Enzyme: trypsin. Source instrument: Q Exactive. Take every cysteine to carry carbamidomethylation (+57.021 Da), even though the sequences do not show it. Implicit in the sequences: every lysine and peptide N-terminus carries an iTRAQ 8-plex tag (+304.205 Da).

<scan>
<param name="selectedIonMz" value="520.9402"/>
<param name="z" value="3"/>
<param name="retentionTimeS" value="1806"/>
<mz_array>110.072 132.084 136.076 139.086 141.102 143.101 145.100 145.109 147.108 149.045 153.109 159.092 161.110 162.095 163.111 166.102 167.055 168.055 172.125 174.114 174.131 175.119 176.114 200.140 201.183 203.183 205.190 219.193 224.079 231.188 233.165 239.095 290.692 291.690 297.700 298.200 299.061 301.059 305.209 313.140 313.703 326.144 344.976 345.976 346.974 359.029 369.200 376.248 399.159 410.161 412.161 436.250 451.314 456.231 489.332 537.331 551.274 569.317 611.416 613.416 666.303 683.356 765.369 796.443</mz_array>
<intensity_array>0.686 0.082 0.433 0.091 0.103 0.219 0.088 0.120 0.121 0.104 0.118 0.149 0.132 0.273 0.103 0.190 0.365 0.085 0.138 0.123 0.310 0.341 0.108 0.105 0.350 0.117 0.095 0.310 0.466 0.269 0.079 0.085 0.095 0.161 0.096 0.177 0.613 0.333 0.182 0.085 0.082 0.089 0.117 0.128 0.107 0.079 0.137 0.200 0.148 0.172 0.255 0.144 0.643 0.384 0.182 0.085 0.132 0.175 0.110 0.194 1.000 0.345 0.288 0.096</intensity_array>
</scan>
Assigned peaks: 175.119 y1 +R, 369.200 y3 +GH, 456.231 y4 +S, 569.317 y5 +I, 683.356 y6 +N, 796.443 y7 +I, 436.250 b1 +M, 551.274 b2 +D, 666.303 b3 +D, 765.369 b4 +V, 110.072 imm. H
ID: MDDVINISGHR [99%]
Mods: only the fixed ones | Formula: C58[13C]7H109N20[15N]O21S | Calculated mass: 1559.8033 Da | Precursor mass error: -2.9 ppm | Cleavages seen: 9 of 10 | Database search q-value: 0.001 | Observed mass: 1559.799 Da